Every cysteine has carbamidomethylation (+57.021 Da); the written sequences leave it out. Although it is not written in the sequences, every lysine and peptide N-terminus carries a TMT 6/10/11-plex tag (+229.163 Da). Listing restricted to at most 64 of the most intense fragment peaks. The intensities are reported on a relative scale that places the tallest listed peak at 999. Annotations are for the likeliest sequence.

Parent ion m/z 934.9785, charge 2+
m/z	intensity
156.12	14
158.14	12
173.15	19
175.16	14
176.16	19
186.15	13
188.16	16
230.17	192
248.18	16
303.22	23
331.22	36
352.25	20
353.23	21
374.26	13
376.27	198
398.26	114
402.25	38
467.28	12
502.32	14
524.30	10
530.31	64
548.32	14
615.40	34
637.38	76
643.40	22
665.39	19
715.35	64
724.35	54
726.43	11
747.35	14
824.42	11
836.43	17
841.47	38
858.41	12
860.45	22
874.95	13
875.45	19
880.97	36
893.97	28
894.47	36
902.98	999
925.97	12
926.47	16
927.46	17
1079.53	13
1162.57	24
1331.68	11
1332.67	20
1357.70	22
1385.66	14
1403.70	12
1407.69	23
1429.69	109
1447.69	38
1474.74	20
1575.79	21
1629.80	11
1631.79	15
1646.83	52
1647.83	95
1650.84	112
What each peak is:
376.27 y1 +K
1079.53 y7
331.22 b1 +T
402.25 b2 +A
530.31 b3 +Q
643.40 b4 +I
1162.57 y8-CH4SO
1474.74 y11-CH4SO
726.43 b5-CH4SO
1429.69 b11-CH4SO
303.22 a1
374.26 a2
502.32 a3
615.40 a4
902.98 precursor-CH4SO^2
925.97 precursor-H2O^2
926.47 precursor-NH3^2
230.17 cleaved tag
Rank 1: TAQIM(ox)FQAYGDK with a sodium ion in place of a proton (+21.982 Da); the site is not settled
ID confidence: highly likely, 90%
From protein: Acetyl-CoA carboxylase 1 (Acaca, Q5SWU9)
Organism: Mus musculus

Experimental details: The sample originates from Mus musculus. Conditions of this sample: material: CD4+ T cell blasts; extract: streptavidin affinity purification; mixed: p110δ-AviTag vs control pull-down, unstimulated vs TCR-stimulated. Digestion of the proteins employed trypsin. For these measurements the instrument was Q Exactive Plus and fragmentation was done by HCD.